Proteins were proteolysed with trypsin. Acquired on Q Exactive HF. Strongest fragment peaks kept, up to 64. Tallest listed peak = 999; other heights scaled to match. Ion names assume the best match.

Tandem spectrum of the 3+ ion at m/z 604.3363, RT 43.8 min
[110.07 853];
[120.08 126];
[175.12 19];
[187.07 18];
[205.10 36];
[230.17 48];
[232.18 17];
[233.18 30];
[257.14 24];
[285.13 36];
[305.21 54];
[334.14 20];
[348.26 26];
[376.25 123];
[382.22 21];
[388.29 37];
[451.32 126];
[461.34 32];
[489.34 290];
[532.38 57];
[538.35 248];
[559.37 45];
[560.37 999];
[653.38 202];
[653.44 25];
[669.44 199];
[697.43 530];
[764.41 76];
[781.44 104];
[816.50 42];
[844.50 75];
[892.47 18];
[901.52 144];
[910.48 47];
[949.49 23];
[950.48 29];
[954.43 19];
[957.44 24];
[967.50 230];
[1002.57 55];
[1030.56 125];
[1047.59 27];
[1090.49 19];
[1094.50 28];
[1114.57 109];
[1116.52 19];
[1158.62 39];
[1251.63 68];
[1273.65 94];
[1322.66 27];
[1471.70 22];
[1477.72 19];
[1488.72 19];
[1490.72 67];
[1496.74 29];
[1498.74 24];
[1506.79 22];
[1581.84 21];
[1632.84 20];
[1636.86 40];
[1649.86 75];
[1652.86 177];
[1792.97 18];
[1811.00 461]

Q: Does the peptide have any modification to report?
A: Yes, this peptide carries a TMTpro tag on the N-terminus and a TMTpro tag on K11.

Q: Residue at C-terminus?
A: Lysine, i.e. K.

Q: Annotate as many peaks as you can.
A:
y1 +K[TMTpro]	451.32
y2 +S	538.35
y3 +D	653.38
y4 +Q	781.44
y5 +E	910.48
y6 +G	967.50
y7 +F	1114.57
y8 +H	1251.63
y9 +A	1322.66
b1 +[TMTpro]-A	376.25
b2 +L	489.34
b3 +A	560.37
b4 +H	697.43
b5 +F	844.50
b6 +G	901.52
b7 +E	1030.56
b8 +Q	1158.62
b9 +D	1273.65
y4-NH3	764.41
y4-H2O++	382.22
y5-H2O	892.47
y6-H2O	949.49
y6-NH3	950.48
a1	348.26
a2	461.34
a3	532.38
a4	669.44
a5	816.50
a7	1002.57
precursor	1811.00
internal GE	187.07
internal FG	205.10
internal HF-CO	257.14
internal HF	285.13
internal FGE	334.14
imm H	110.07
imm F	120.08
cleaved tag	305.21

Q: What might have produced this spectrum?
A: [TMTpro]-ALAHFGEQDSK[TMTpro] 0.99

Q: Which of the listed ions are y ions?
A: y1, y2, y3, y4, y5, y6, y7, y8 and y9.

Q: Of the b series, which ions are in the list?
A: b1, b2, b3, b4, b5, b6, b7, b8 and b9.

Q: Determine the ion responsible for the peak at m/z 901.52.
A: m/z 901.52 represents b6, namely the first 6 residues (ALAHFG), charge 1+.